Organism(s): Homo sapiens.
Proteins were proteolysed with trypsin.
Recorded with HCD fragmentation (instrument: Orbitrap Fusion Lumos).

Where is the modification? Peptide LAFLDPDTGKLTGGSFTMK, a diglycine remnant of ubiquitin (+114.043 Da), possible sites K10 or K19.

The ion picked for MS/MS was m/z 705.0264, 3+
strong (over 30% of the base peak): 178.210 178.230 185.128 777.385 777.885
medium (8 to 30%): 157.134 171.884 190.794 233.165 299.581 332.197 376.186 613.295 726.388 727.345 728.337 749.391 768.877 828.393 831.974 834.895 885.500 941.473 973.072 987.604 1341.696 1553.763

The peptide is LAFLDPDTGK[GG]LTGGSFTMK, with the modification on K10. Putting the modification on K10 matches y5 at 613.295, y8 at 828.393 and y9 at 941.473; putting it on K19 does not.

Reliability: 99%
Interpreted peaks: 613.295 -> y5; 727.345 -> y7; 828.393 -> y8; 941.473 -> y9; 1341.696 -> y12; 1553.763 -> y14; 777.385 -> y14 2+; 834.895 -> y15 2+; 185.128 -> b2; 332.197 -> b3; 768.877 -> y14-NH3 2+; 157.134 -> a2; 376.186 -> int FLD; 777.885 -> y14 2+ isotope